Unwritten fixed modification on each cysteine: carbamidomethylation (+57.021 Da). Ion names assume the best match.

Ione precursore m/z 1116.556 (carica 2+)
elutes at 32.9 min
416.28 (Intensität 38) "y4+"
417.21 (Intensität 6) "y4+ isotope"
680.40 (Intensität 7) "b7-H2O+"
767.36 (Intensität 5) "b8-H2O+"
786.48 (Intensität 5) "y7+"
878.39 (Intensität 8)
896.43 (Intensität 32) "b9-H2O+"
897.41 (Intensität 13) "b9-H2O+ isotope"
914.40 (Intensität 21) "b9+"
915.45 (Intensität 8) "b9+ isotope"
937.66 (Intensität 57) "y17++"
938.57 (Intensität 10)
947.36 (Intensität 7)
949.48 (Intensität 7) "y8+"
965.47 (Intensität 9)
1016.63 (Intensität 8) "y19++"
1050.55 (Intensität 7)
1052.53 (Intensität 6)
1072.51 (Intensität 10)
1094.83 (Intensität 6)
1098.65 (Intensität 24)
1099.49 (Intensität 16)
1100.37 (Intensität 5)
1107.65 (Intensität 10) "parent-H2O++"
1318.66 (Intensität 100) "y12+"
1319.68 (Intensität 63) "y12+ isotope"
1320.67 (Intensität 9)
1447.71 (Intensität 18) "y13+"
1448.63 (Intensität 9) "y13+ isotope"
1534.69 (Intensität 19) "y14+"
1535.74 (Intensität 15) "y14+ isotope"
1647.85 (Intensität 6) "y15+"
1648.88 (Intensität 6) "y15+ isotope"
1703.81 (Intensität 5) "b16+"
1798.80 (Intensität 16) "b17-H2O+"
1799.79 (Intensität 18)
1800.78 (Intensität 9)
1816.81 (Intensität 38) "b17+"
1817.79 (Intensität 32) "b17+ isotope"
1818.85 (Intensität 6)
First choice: ISGTPELSEPGNTYEQIPATK
Estimated probability: 0.99
Elemental formula: C97H154N24O36 | Theoretical neutral mass: 2231.0958 Da | Bond coverage: 10 of 20 | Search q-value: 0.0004 | Observed mass: 2231.097 Da | Order not shown by the fragments: I1-S2, G3-T4, P5-E6, P10-T13, E15-Q16, P18-K21

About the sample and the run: Recorded for this sample: run type: standard; material: synthetic tryptic peptide pool. Spectra were recorded on Orbitrap Fusion ETD using CID fragmentation. The fragment scans are low resolution (about ±0.5 m/z). The peptides are synthetic standards.